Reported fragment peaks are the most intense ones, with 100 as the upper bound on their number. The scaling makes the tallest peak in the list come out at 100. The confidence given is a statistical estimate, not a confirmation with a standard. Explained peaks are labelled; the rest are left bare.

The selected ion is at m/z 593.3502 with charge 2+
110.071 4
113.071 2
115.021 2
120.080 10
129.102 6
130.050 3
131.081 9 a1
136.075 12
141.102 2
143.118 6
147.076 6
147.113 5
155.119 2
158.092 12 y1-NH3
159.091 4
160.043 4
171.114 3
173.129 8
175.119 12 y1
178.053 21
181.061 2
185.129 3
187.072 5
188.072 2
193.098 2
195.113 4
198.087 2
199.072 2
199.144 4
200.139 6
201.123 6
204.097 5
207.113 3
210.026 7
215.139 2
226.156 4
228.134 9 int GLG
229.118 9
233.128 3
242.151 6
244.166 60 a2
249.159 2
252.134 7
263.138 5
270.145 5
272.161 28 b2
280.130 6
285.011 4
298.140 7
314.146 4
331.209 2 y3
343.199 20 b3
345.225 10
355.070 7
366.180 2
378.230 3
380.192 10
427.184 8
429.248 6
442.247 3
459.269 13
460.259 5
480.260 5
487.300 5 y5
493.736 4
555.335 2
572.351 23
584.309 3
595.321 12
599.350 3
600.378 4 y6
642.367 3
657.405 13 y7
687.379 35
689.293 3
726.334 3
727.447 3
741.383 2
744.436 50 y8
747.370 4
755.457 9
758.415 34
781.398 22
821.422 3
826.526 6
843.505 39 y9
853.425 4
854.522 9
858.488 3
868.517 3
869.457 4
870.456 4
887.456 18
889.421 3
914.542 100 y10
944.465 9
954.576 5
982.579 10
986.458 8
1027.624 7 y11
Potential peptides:
  [Carbamidomethyl]-TLAVSGLGVVGR (0.80)
Measured neutral mass: 1184.686 Da

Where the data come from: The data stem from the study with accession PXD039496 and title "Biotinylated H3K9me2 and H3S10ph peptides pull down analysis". The sample material stems from Mus musculus. Sample details: strain: EGFP-SSC cell line; material: spermatogonial stem cell lysate; time: 48 h differentiation co-culture; extract: biotin-streptavidin peptide pull-down, on-bead digest. Peptides were produced with trypsin as the protease. Measurements were performed with Orbitrap Fusion Lumos as the instrument. Peaks come from MaxQuant's processed lists, in which most multiply charged fragments are given as 1+.